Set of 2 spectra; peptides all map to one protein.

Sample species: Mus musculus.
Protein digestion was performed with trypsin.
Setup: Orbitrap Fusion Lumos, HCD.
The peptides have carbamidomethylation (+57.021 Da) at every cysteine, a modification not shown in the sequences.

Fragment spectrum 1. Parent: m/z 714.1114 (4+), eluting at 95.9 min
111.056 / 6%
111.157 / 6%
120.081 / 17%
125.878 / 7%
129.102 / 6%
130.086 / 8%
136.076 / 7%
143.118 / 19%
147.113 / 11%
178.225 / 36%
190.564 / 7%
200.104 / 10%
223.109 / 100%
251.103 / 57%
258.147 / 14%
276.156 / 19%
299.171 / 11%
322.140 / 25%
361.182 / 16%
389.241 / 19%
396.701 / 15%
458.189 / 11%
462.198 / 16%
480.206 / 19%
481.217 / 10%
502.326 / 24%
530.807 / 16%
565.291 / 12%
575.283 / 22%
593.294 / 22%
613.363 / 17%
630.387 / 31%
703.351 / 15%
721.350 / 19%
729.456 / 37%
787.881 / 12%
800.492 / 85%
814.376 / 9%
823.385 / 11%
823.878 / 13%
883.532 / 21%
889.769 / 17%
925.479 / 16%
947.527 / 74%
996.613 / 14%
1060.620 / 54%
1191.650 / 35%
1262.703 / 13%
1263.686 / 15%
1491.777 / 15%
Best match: SYATGIQAQGGTNINDAMLM(ox)AVQLLEK
Probability correct: 99%
Alternatives: -
Peak assignments: 147.11: y1, 276.16: y2, 389.24: y3, 502.33: y4, 630.39: y5, 729.46: y6, 800.49: y7, 947.53: y8, 1060.62: y9, 530.81: y9++, 1191.65: y10, 1262.70: y11, 1491.78: y13, 251.10: b2, 322.14: b3, 480.21: b5, 593.29: b6, 721.35: b7, 129.10: y1-H2O, 130.09: y1-NH3, 258.15: y2-H2O, 613.36: y5-NH3, 883.53: y8-CH4SO, 996.61: y9-CH4SO, 462.20: b5-H2O, 575.28: b6-H2O, 703.35: b7-H2O, 223.11: a2, 200.10: internal-QA, 299.17: internal-GIQ, 136.08: imm. Y

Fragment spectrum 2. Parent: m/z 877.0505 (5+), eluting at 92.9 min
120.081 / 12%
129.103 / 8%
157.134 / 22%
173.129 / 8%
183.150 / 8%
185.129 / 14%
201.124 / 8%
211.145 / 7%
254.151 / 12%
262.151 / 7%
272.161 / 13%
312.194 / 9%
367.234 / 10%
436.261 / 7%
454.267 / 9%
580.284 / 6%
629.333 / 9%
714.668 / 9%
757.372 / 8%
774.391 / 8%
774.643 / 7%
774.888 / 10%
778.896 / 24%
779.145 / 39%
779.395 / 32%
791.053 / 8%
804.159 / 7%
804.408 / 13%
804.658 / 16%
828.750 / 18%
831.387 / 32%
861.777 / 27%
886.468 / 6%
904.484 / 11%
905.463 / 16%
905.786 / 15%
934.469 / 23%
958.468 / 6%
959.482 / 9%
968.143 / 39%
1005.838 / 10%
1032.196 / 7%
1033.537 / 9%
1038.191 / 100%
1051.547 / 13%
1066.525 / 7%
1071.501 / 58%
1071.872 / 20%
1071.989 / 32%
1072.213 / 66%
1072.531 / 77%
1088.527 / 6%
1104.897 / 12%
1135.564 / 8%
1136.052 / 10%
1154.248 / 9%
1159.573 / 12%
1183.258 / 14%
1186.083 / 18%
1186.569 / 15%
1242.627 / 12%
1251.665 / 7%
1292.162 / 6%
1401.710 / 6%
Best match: ALSLSLSYSFVTPLTSMVITKPEGQEQSQVAEKPVEDESR
Probability correct: 99%
Alternatives: -
Peak assignments: 262.15: y2, 831.39: y7, 959.48: y8, 1088.53: y9, 1159.57: y10, 580.28: y10++, 958.47: y17++, 1071.50: y19++, 714.67: y19+++, 1135.56: y20++, 757.37: y20+++, 1186.08: y21++, 791.05: y21+++, 1242.63: y22++, 828.75: y22+++, 1292.16: y23++, 861.78: y23+++, 905.46: y24+++, 934.47: y25+++, 968.14: y26+++, 1005.84: y27+++, 1038.19: y28+++, 1071.87: y29+++, 1104.90: y30+++, 185.13: b2, 272.16: b3, 254.15: b3-H2O, 367.23: b4-H2O, 454.27: b5-H2O, 904.48: b9-H2O, 1051.55: b10-H2O, 1251.67: b12-H2O, 157.13: a2, 173.13: internal-LS-CO, 183.15: internal-PL-CO, 201.12: internal-LS, 211.15: internal-PL, 312.19: internal-TPL, 629.33: internal-PLTSMV, 120.08: imm. F, 1072.21: y29+++ M+1

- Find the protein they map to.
  Inter-alpha-trypsin inhibitor heavy chain H4 (ITIH4, Q3T052, Bos taurus).

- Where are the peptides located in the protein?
  SYATGIQAQGGTNINDAMLMAVQLLEK (340-366), ALSLSLSYSFVTPLTSMVITKPEGQEQSQVAEKPVEDESR (576-615).

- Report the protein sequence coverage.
  Sequence coverage is 7% (67 of 916 residues).